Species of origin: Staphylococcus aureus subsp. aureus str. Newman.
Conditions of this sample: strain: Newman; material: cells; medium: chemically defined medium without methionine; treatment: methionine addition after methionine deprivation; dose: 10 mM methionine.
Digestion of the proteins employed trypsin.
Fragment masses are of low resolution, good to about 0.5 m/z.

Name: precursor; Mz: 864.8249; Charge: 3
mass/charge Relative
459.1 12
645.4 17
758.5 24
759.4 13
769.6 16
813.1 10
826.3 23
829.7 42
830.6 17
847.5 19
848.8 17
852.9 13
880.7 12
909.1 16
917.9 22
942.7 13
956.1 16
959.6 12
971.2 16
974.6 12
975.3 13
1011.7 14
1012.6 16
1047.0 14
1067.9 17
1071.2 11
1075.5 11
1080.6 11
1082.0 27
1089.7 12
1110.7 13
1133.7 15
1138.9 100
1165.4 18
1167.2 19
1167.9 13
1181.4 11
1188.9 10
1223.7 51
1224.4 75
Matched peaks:
645.4	y6
758.5	y7
759.4	y7 13C
826.3	b15++
829.7	y8
830.6	y8 13C
909.1	b17-H2O++
942.7	y9
974.6	b18++
1012.6	y19++
1067.9	b19++
1133.7	y21++
1138.9	b21++
1167.2	b22++
1223.7	b23++
Potential peptides:
* KVVQDQIALAINEEVLALE[+57.0215]AAGIK [tentative]
Neutral mass: 2591.453 Da